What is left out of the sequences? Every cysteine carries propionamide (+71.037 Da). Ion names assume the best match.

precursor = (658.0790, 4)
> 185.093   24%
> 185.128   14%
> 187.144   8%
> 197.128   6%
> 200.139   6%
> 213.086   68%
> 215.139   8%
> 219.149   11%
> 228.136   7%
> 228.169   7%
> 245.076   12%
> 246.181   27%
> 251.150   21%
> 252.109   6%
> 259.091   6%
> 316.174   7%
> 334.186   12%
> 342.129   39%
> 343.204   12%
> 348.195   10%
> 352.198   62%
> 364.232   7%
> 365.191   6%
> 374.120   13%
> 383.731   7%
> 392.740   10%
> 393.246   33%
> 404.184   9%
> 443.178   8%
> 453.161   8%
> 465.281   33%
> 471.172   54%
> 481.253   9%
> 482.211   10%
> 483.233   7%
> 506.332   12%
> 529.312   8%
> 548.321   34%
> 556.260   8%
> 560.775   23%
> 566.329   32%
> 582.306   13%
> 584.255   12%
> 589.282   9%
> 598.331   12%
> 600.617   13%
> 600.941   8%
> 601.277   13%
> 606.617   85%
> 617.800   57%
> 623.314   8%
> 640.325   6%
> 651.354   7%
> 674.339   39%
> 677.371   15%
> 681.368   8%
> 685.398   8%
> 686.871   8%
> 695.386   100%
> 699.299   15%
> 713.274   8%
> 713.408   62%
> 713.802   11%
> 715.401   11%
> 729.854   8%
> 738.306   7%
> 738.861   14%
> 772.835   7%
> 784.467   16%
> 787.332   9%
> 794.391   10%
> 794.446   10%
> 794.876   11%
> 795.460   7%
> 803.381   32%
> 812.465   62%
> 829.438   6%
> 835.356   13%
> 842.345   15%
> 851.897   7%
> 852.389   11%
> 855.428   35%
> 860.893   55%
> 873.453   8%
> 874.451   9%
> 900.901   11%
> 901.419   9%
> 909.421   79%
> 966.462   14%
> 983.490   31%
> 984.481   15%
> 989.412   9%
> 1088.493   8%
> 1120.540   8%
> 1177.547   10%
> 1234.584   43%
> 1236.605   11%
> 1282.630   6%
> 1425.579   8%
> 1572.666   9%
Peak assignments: 246.18 (y2 +VK), 393.25 (y3 +F), 197.13 (y3^2), 506.33 (y4 +L), 855.43 (y7 +GM[+31.9898]E), 983.49 (y8 +Q), 1120.54 (y9 +H), 560.78 (y9^2), 589.28 (y10^2 +G), 1234.58 (y11 +G), 617.80 (y11^2), 674.34 (y12^2 +I), 738.86 (y13^2 +E), 803.38 (y14^2 +E), 860.89 (y15^2 +D), 909.42 (y16^2 +P), 606.62 (y16^3), 215.14 (b2 +TI), 352.20 (b3 +H), 465.28 (b4 +L), 566.33 (b5 +T), 812.47 (b7 +FV), 1282.63 (b11), 228.17 (y2-H2O), 966.46 (y8-NH3), 729.85 (y13-H2O^2), 794.88 (y14-NH3^2), 851.90 (y15-H2O^2), 852.39 (y15-NH3^2), 900.90 (y16-NH3^2), 334.19 (b3-H2O), 548.32 (b5-H2O), 695.39 (b6-H2O), 348.20 (b6-H2O^2), 187.14 (a2), 784.47 (a7), 185.09 (PD-CO internal), 213.09 (PD internal), 228.14 (IGG internal), 245.08 (DE internal), 251.15 (IH internal), 252.11 (GGH internal), 259.09 (EE internal), 342.13 (PDE internal), 364.23 (IHL internal), 365.19 (IGGH internal), 374.12 (DEE internal), 471.17 (PDEE internal), 584.26 (PDEEI internal)
ID: TIHLTFVPDEEIGGHQGM[+31.9898]ELFVK, high, 90%
Intensity explained: 71% | Bonds covered: 17 of 22 | Source protein: N-acyl-aliphatic-L-amino acid amidohydrolase (ACY1, F1MR63) | Precursor neutral mass: 2628.287 Da

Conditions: Material from Bos taurus was analysed. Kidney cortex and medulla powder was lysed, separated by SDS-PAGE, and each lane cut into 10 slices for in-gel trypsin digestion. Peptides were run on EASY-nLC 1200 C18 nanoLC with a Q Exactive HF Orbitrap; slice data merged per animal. The sample: strain: German Holstein; material: kidney cortex and medulla; medium: total mixed ration, 15% crude protein. The peptides come from proteins digested with trypsin. The spectra were recorded on Q Exactive HF.